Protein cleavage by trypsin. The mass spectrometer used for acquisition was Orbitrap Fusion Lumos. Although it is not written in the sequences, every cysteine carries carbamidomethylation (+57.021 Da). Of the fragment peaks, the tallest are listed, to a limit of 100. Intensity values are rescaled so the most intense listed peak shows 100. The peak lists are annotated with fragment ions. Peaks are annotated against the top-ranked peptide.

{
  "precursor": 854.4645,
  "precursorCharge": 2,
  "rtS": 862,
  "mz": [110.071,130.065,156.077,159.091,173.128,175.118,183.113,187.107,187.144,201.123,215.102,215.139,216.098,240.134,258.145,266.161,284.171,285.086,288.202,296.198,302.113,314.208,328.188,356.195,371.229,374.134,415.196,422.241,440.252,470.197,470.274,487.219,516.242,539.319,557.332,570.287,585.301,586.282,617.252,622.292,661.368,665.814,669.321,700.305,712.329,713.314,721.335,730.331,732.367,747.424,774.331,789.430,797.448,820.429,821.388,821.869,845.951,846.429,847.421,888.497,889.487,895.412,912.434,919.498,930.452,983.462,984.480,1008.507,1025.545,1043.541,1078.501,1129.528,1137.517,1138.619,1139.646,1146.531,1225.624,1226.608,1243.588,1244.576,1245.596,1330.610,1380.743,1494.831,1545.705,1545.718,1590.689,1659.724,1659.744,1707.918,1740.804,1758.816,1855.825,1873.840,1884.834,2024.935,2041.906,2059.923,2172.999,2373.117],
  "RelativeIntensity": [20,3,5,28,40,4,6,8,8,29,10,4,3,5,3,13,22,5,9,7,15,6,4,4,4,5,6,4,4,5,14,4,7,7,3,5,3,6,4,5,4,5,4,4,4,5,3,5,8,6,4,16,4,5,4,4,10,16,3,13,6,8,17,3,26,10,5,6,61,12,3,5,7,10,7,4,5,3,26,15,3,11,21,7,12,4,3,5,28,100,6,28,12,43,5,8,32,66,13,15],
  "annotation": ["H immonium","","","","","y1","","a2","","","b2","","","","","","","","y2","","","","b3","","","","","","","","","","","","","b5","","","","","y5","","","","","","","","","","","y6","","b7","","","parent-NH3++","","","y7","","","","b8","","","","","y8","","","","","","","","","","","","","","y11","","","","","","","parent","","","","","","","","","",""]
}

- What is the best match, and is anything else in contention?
  - DVLNQLHVQLMELR (confidence 0.99)

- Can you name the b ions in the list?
  b2, b3, b5, b7 and b8.